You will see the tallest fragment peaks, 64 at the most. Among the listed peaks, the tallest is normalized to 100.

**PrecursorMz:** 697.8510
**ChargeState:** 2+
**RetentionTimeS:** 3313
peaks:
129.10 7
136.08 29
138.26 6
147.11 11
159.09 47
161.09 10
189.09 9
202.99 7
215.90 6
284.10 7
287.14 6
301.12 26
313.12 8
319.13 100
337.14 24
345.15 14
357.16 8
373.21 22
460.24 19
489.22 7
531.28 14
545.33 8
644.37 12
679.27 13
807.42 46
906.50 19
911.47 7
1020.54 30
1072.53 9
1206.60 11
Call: TSWNVYIASPEK
Match confidence: near certain
Mods: none | Formula: C64H95N15O20 | Calculated monoisotopic mass: 1393.6878 Da | Precursor mass error: -0.2 ppm | Bond coverage: 9 of 11 | Source protein: Dipeptidyl-peptidase 5 (AO090011000795-A, Q9Y8E3) | Location: 410-421 | Taxon: Aspergillus oryzae | Neutral mass: 1393.687 Da
Labelled peaks: {"159.09": "W immonium", "807.42": "y7", "1020.54": "y9", "136.08": "Y immonium", "373.21": "y3", "460.24": "y4", "906.50": "y8", "531.28": "y5", "644.37": "y6", "1206.60": "y10", "147.11": "y1", "161.09": "a2", "189.09": "b2", "357.16": "b3-18", "489.22": "b4", "129.10": "y1-18"}

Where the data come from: Species in the dataset: Lathyrus oleraceus and Aspergillus oryzae RIB40. Conditions of this sample: material: aqueous extract of colonized pea; time: 7 days; medium: whole yellow pea (solid-state fermentation). The protein sample was treated with trypsin for digestion. The mass spectrometer was Orbitrap Exploris 480.